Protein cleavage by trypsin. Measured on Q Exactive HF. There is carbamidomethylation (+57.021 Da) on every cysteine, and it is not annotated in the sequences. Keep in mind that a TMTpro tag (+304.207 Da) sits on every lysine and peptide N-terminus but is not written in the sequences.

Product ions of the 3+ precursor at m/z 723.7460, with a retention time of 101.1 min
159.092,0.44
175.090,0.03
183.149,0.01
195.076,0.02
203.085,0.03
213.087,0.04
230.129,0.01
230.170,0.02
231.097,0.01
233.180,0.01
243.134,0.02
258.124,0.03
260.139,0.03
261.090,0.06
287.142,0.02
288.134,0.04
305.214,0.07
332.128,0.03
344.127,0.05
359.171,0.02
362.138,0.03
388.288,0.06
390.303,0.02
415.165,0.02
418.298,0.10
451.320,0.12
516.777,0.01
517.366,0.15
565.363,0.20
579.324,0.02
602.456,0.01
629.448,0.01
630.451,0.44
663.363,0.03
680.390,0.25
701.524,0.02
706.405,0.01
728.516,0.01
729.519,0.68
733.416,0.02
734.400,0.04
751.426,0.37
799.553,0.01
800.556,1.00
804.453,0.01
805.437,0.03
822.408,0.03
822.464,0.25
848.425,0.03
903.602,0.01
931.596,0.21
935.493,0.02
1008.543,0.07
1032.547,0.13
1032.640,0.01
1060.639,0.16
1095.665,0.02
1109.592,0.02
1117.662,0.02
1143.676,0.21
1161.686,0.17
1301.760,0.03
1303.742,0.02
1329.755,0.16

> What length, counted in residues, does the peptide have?
The peptide has 14 residues.

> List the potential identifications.
IVLVAMETWAADNK [confident]

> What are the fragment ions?
451.320: y1+, 565.363: y2+, 680.390: y3+, 751.426: y4+, 822.464: y5+, 1008.543: y6+, 1109.592: y7+, 418.298: b1+, 517.366: b2+, 630.451: b3+, 729.519: b4+, 800.556: b5+, 931.596: b6+, 1060.639: b7+, 1161.686: b8+, 663.363: y3-NH3+, 733.416: y4-H2O+, 734.400: y4-NH3+, 804.453: y5-H2O+, 805.437: y5-NH3+, 1143.676: b8-H2O+, 1329.755: b9-H2O+, 390.303: a1+, 602.456: a3+, 701.524: a4+, 903.602: a6+, 1032.640: a7+, 175.090: int. AM-CO, 203.085: int. AM, 213.087: int. ET-H2O, 230.129: int. WA-CO, 231.097: int. ET, 258.124: int. WA, 260.139: int. TW-CO, 261.090: int. ME, 288.134: int. TW, 332.128: int. AME, 344.127: int. MET-H2O, 359.171: int. TWA, 362.138: int. MET, 159.092: immonium W, 305.214: intact tag